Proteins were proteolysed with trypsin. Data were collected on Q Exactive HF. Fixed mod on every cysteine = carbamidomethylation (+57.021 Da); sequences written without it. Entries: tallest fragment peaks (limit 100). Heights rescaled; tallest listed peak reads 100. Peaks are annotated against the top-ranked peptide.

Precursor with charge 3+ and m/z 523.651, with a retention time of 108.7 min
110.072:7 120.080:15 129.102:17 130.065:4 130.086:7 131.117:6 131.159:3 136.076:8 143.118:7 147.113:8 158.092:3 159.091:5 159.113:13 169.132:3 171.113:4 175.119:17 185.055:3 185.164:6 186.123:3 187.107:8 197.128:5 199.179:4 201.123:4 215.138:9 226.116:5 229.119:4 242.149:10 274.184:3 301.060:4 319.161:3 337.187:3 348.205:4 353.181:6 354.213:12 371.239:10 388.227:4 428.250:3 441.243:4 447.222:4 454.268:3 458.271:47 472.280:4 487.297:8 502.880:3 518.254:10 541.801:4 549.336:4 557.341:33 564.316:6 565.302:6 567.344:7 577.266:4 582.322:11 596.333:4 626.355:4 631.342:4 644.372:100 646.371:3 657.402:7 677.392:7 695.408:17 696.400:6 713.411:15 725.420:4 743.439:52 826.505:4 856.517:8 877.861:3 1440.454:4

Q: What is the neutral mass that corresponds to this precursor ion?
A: Evaluating 3 × (m/z − 1.00728) gives 1567.931 Da.

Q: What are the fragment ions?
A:
  175.119 y1+
  274.184 y2+
  371.239 y3+
  186.123 y3++
  458.271 y4+
  557.341 y5+
  644.372 y6+
  743.439 y7+
  856.517 y8+
  242.149 b2+
  713.411 b7+
  826.505 b8+
  158.092 y1-NH3+
  354.213 y3-NH3+
  441.243 y4-NH3+
  626.355 y6-H2O+
  725.420 y7-H2O+
  582.322 b6-H2O+
  695.408 b7-H2O+
  696.400 b7-NH3+
  159.113 int(VS-CO)
  169.132 int(PV-CO)
  187.107 int(VS)
  197.128 int(PV)
  201.123 int(TV)
  215.138 int(TL)

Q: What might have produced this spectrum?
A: LQGTVTLLVSVSPVR
Posterior probability: 99%

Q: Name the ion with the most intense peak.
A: Peak m/z 644.372 -> y6+: the last 6 residues (SVSPVR), charge 1+.

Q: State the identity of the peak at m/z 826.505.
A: Ion: b8+. m/z: 826.505. Corresponds to the first 8 residues (LQGTVTLL), charge 1+.

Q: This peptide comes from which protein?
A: YncE family protein (BATR1942_16675, A0ABM5M2H5), residues 81 to 95 (not unique: other genes encoding it, 1).